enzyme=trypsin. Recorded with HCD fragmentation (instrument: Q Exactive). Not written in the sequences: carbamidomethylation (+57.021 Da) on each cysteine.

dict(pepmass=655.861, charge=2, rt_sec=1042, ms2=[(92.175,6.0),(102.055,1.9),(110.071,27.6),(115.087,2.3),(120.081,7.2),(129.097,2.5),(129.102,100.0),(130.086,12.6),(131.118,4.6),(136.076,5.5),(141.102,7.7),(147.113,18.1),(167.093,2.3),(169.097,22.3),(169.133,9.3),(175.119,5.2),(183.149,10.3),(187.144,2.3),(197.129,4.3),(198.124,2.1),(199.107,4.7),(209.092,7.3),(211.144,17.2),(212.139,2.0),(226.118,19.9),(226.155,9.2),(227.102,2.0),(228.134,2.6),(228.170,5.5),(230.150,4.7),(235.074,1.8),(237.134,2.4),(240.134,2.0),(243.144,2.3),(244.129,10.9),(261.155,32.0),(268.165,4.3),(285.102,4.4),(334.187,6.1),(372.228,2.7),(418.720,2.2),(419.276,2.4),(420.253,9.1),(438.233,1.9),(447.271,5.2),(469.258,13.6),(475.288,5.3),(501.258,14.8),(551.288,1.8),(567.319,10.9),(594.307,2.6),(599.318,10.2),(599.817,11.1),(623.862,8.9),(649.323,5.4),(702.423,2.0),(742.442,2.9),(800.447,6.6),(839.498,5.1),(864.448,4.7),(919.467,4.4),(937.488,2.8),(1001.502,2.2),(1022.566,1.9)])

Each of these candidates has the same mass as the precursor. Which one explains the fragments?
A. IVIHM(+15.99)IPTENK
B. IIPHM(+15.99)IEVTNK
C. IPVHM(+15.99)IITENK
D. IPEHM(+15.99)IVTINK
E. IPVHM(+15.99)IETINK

Select E (IPVHM(+15.99)IETINK).

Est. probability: 99%
Fragment ions:
mz,ion
147.113,y1
261.155,y2
475.288,y4
864.448,y7
1001.502,y8
501.258,y8^2
599.318,y10^2
211.144,b2
447.271,b4
594.307,b5
418.720,b7^2
937.488,b8
129.102,y1-H2O
130.086,y1-NH3
243.144,y2-H2O
244.129,y2-NH3
800.447,y7-CH4SO
469.258,y8-CH4SO^2
567.319,y10-CH4SO^2
919.467,b8-H2O
183.149,a2
419.276,a4
623.862,precursor-CH4SO^2
334.187,int(PVH)
102.055,immonium E
110.071,immonium H
599.817,y10^2 iso1